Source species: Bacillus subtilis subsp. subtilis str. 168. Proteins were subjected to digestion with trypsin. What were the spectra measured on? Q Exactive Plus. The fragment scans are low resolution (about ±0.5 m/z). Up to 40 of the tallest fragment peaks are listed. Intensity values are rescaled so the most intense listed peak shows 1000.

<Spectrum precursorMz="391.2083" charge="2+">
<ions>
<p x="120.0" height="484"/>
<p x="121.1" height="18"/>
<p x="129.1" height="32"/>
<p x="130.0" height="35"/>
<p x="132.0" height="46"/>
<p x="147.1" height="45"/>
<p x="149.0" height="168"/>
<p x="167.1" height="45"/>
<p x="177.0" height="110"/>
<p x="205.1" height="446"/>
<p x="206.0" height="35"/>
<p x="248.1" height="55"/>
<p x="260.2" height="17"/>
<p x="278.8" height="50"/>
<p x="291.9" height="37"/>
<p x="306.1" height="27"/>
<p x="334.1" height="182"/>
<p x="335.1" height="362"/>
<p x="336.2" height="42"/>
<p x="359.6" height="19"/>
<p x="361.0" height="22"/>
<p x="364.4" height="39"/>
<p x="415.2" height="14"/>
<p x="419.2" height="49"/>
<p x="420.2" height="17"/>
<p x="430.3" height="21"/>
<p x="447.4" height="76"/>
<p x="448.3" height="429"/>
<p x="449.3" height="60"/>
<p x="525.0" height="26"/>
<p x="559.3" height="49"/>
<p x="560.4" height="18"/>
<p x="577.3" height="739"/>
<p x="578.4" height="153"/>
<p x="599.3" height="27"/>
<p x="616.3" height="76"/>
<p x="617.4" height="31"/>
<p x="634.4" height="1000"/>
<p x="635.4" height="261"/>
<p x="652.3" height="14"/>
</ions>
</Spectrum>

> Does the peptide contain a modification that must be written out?
No, none to report.

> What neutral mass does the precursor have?
Computed: 780.402 Da. Method: (m/z − 1.00728) × 2.

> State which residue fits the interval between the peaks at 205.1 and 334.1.
That is a gap of 129.0, so it matches glutamate (E) (residue mass 129.0).

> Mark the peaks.
- 147.1: y1
- 248.1: y2
- 335.1: y3
- 448.3: y4
- 577.3: y5
- 634.4: y6
- 205.1: b2
- 334.1: b3
- 447.4: b4
- 129.1: y1-H2O
- 130.0: y1-NH3
- 559.3: y5-H2O
- 616.3: y6-H2O
- 177.0: a2
- 306.1: a3
- 449.3: y4 iso1
- 578.4: y5 iso1

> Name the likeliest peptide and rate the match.
FGEISTK - confident, 99%

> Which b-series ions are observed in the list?
b2, b3 and b4.

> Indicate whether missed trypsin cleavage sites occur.
No, none.

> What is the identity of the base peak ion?
At m/z 634.4 the ion is y6, which denotes the last 6 residues (GEISTK), charge 1+.

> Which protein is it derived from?
Probable tRNA sulfurtransferase (thiI, O34595), residues 10 to 16.